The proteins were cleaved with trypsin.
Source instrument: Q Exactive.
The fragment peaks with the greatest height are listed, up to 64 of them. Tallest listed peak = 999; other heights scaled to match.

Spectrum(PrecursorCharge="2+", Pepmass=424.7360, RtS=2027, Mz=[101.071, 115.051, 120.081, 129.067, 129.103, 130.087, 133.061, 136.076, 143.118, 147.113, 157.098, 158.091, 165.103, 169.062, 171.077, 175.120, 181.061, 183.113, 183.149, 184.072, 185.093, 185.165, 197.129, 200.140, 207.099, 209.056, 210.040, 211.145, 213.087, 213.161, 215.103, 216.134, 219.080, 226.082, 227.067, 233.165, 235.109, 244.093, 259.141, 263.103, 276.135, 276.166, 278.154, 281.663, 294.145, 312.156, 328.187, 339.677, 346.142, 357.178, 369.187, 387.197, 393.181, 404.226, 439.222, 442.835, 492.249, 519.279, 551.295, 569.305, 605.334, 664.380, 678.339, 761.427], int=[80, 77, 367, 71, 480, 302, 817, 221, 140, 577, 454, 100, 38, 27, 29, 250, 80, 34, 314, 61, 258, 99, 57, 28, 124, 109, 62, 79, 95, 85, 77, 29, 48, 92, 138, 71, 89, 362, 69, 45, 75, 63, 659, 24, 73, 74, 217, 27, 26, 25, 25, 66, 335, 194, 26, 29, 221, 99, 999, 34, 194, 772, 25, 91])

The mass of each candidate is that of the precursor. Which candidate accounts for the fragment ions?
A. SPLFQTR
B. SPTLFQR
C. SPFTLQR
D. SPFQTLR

A

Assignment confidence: secure, 99%
Assigned peaks:
m/z 101.071: imm Q
m/z 120.081: imm F
m/z 157.098: a2
m/z 158.091: y1-NH3
m/z 175.120: y1
m/z 185.093: b2
m/z 259.141: y2-NH3
m/z 276.166: y2
m/z 387.197: y3-NH3
m/z 404.226: y3
m/z 551.295: y4
m/z 664.380: y5
m/z 761.427: y6